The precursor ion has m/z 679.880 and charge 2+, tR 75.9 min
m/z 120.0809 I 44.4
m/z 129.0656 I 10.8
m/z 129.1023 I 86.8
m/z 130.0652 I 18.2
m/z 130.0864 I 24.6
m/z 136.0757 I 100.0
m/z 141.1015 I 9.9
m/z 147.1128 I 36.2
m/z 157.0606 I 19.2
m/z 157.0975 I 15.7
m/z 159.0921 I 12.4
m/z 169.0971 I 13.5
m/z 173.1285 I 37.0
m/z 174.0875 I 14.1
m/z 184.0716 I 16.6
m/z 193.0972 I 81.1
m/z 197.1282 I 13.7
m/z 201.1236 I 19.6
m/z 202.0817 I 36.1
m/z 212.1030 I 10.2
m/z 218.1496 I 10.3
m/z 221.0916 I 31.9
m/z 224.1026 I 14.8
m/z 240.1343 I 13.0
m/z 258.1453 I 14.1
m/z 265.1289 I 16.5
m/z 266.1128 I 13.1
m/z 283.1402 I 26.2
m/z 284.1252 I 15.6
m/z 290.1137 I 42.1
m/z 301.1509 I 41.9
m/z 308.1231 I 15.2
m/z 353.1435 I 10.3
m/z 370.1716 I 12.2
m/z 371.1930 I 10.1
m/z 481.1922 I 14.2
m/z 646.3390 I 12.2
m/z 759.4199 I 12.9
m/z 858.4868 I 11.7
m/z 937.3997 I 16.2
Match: NSVSIVIEQIEK (confidence 99%)
Modified residues: none
Formula: C59H103N15O21
Monoisotopic mass: 1357.7453 Da
Matched intensity: 38%
Bonds covered: 6 of 11
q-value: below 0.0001
Source protein: Rqc2 homolog RqcH (rqcH, A0A0B6A6P2)
Organism: Priestia megaterium
Neutral mass: 1357.745 Da
Stretches of unproven order: N1-S2, S4-I5, E8-E11
Explained peaks: {"147.1128": "y1 +K", "646.3390": "y5", "759.4199": "y6 +I", "858.4868": "y7 +V", "202.0817": "b2 +NS", "301.1509": "b3 +V", "129.1023": "y1-H2O", "130.0864": "y1-NH3", "258.1453": "y2-H2O", "184.0716": "b2-H2O", "283.1402": "b3-H2O", "284.1252": "b3-NH3", "370.1716": "b4-H2O", "174.0875": "a2", "371.1930": "int(IEQ)"}

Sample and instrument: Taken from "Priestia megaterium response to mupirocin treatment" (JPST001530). Species: Priestia megaterium NBRC 15308 = ATCC 14581. Sample details: strain: NBRC 15308 (ATCC 14581). The digestion used trypsin. Acquisition was done on Q Exactive.